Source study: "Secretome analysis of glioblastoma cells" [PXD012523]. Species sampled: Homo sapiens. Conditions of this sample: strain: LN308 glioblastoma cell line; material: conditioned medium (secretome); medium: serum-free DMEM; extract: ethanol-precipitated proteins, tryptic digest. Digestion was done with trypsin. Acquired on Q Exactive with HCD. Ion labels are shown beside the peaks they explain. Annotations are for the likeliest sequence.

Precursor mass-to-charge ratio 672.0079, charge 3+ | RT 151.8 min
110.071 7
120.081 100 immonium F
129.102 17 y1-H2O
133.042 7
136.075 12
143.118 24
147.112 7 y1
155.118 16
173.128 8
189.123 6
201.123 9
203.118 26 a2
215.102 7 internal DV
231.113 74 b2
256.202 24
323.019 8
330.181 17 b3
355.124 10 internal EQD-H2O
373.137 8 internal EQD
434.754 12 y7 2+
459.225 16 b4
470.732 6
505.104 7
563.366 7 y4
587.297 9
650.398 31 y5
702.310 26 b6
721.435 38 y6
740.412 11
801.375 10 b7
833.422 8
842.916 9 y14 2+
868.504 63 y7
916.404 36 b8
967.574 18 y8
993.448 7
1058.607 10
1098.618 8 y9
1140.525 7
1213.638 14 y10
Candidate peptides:
  (+26)-FGVEQDVDMVFASFIRK	90%
Precursor mass error: -0.6 ppm
Bonds covered: 12 of 16
Species: Homo sapiens
Observed mass: 2013.002 Da
Order taken from the database: F1-G2, Q5-D6, F14-R16